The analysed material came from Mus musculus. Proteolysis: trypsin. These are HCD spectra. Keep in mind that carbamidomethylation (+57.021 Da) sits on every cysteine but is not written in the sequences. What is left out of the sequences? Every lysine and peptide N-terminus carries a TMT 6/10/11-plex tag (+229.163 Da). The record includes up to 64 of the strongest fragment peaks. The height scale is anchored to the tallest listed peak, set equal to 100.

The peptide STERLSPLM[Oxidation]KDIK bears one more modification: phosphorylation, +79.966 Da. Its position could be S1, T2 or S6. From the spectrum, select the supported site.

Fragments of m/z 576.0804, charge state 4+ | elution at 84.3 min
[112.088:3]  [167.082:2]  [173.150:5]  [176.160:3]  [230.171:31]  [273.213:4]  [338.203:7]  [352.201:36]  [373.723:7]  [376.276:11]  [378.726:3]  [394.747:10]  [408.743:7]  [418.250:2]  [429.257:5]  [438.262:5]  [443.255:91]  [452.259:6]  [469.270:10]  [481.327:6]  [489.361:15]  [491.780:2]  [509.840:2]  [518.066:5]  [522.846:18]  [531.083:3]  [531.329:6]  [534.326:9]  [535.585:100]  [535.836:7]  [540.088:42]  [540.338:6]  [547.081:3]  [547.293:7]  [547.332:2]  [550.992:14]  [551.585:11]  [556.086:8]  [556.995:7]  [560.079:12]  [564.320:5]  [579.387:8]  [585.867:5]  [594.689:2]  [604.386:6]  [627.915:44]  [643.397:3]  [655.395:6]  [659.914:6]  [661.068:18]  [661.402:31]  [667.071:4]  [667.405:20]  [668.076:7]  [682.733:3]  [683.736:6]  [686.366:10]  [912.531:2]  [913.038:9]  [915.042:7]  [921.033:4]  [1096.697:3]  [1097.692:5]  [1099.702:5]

Answer: S6 (STERLS[Phospho]PLM[Oxidation]KDIK). Fits S6, not T2: b4^2+ at 352.201, b5^2+ at 408.743 and b3 at 547.293. The observation of b4^2+ at 352.201, b5^2+ at 408.743 and b3 at 547.293 is consistent with S6 and inconsistent with S1.

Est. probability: 99%
Peak identities: 376.276 y1 | 489.361 y2 | 604.386 y3 | 481.327 y4^2+ | 659.914 y7^2+ | 418.250 b2 | 547.293 b3 | 352.201 b4^2+ | 408.743 b5^2+ | 627.915 y7-64^2+ | 686.366 b4-17 | 443.255 b6-98^2+ | 491.780 b7-98^2+ | 551.585 prec-98^4+ | 560.079 prec-64^4+ | 112.088 immonium R-17 | 230.171 whole tag